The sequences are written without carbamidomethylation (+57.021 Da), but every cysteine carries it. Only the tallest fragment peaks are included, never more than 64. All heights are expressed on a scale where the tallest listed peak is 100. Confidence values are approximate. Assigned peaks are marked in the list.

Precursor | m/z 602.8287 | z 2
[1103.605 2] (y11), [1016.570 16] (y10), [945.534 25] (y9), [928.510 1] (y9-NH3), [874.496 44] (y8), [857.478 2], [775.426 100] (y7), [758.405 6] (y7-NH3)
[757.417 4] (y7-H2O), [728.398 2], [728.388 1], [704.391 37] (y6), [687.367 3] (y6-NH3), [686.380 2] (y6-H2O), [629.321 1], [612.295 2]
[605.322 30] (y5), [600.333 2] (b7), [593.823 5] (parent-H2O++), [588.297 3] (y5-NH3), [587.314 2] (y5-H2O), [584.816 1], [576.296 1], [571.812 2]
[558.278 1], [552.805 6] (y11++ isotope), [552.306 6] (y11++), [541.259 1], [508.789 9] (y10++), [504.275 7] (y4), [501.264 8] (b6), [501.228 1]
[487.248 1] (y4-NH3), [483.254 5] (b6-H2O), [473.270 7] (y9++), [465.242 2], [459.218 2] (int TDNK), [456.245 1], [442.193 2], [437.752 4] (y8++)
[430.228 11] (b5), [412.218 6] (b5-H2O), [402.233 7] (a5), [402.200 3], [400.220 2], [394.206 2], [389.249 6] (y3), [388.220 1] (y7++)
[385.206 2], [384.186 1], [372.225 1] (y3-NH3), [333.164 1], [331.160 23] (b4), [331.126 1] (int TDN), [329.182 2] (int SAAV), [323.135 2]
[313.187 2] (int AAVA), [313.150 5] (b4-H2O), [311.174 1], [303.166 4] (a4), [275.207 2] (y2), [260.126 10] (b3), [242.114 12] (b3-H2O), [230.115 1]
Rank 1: TSAAVAVTDNKK
Certainty: near certain, 99%
Precursor mass error: -2.5 ppm; Explained intensity: 92%; Precursor neutral mass: 1203.643 Da; Stretches of unproven order: none

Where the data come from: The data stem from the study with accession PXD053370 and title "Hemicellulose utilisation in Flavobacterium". Origin (species): Flavobacterium sp. F52. Recorded for this sample: strain: DSM2064 (UW101); material: whole cells; medium: minimal A medium with xyloglucan. The protease used was trypsin. Instrument = Orbitrap Fusion.